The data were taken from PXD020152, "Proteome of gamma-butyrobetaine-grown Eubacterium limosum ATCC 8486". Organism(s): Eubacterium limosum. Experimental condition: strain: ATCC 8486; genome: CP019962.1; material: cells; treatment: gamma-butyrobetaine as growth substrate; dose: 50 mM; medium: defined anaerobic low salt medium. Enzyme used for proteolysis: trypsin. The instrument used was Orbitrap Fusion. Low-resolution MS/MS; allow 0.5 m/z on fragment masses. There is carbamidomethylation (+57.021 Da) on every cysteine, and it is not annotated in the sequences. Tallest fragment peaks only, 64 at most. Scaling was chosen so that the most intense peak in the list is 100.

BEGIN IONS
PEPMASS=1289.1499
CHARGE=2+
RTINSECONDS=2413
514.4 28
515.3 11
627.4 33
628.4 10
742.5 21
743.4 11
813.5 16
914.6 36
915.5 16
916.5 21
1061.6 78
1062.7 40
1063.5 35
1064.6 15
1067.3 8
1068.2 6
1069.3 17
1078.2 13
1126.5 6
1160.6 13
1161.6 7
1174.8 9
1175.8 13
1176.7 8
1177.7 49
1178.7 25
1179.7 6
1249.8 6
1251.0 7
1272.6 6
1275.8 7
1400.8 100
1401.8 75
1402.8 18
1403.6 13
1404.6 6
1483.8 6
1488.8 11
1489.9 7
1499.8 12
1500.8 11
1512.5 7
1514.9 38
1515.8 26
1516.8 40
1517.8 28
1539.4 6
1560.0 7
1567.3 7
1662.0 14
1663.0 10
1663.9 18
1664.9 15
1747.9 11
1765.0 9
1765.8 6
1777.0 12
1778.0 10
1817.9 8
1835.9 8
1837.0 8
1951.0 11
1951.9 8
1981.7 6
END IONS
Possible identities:
1) IIVDSCLDFNPEIFTADLPLER (prob. 0.99)
PTMs: only the fixed ones
Formula: C116H181N27O37S
Calculated mass: 2576.2832 Da
Precursor error: +0.8 ppm
Explained intensity: 81%
Fragment matches:
* 514.4 = y4
* 515.3 = y4 isotope
* 627.4 = y5
* 628.4 = y5 isotope
* 742.5 = y6
* 743.4 = y6 isotope
* 813.5 = y7
* 914.6 = y8
* 915.5 = y8 isotope
* 916.5 = b8
* 1061.6 = y9
* 1062.7 = y9 isotope
* 1069.3 = y18++
* 1126.5 = y19++
* 1160.6 = b10-NH3
* 1161.6 = b10-NH3 isotope
* 1174.8 = y10
* 1177.7 = b10
* 1178.7 = b10 isotope
* 1400.8 = y12
* 1401.8 = y12 isotope
* 1499.8 = b13-NH3
* 1500.8 = b13-NH3 isotope
* 1514.9 = y13
* 1515.8 = y13 isotope
* 1516.8 = b13
* 1517.8 = b13 isotope
* 1662.0 = y14
* 1663.0 = y14 isotope
* 1663.9 = b14
* 1664.9 = b14 isotope
* 1747.9 = b15-NH3
* 1765.0 = b15
* 1765.8 = b15 isotope
* 1777.0 = y15
* 1778.0 = y15 isotope
* 1817.9 = b16-H2O
* 1835.9 = b16
* 1837.0 = b16 isotope
* 1951.0 = b17
* 1951.9 = b17 isotope